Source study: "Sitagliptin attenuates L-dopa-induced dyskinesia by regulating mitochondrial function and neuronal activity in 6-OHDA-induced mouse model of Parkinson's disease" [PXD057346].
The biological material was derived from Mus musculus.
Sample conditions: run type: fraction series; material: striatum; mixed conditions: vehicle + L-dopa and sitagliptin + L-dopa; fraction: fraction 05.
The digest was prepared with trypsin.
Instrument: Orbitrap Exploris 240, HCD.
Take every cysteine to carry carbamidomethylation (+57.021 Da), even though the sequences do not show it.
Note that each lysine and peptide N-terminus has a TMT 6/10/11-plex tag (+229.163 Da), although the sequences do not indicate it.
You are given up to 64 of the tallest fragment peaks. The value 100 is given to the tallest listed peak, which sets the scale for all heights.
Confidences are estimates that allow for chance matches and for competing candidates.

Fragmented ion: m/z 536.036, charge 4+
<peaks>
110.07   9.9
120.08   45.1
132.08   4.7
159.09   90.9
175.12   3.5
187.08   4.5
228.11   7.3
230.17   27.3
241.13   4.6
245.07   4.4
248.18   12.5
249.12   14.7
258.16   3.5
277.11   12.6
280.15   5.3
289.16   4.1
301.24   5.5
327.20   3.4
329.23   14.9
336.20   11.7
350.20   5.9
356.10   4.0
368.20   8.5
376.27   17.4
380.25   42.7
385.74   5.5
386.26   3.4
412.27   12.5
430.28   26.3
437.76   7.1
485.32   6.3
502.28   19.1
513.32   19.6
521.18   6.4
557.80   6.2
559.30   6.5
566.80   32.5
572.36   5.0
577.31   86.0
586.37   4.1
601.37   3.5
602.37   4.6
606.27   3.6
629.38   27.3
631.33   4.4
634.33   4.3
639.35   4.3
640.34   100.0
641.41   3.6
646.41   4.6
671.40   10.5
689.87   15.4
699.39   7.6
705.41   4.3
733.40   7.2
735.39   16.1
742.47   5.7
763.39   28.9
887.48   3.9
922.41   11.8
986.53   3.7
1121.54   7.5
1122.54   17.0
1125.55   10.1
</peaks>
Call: VTM[Oxidation]WVFEEDIGGRK (very high)
PTMs: oxidation on M3; Chemical formula: C91[13C]8H155N21[15N]2O27S; Cleavages seen: 11 of 13; Protein's organism: Mus musculus; Neutral mass: 2140.115 Da; Order taken from the database: G11-R13
Assigned peaks:
<peaks>
110.07   9.9 = ?
120.08   45.1 = imm. F
132.08   4.7 = ?
159.09   90.9 = imm. W
175.12   3.5 = ?
187.08   4.5 = ?
228.11   7.3 = ?
230.17   27.3 = cleaved tag
241.13   4.6 = ?
245.07   4.4 = int(ED)
248.18   12.5 = ?
249.12   14.7 = int(FE-CO)
258.16   3.5 = ?
277.11   12.6 = int(FE)
280.15   5.3 = ?
289.16   4.1 = ?
301.24   5.5 = a1
327.20   3.4 = ?
329.23   14.9 = b1
336.20   11.7 = ?
350.20   5.9 = ?
356.10   4.0 = ?
368.20   8.5 = ?
376.27   17.4 = y1
380.25   42.7 = y5++
385.74   5.5 = ?
386.26   3.4 = ?
412.27   12.5 = b2-H2O
430.28   26.3 = b2
437.76   7.1 = y6++
485.32   6.3 = ?
502.28   19.1 = y7++
513.32   19.6 = b3-CH4SO
521.18   6.4 = int(FEED)
557.80   6.2 = y8-H2O++
559.30   6.5 = b3-H2O
566.80   32.5 = y8++
572.36   5.0 = y3-NH3
577.31   86.0 = b3
586.37   4.1 = ?
601.37   3.5 = ?
602.37   4.6 = ?
606.27   3.6 = ?
629.38   27.3 = y4-NH3
631.33   4.4 = y9-H2O++
634.33   4.3 = ?
639.35   4.3 = ?
640.34   100.0 = y9++
641.41   3.6 = ?
646.41   4.6 = y4
671.40   10.5 = ?
689.87   15.4 = y10++
699.39   7.6 = b4-CH4SO
705.41   4.3 = ?
733.40   7.2 = ?
735.39   16.1 = a4
742.47   5.7 = y5-NH3
763.39   28.9 = b4
887.48   3.9 = ?
922.41   11.8 = ?
986.53   3.7 = y7-NH3
1121.54   7.5 = ?
1122.54   17.0 = ?
1125.55   10.1 = ?
</peaks>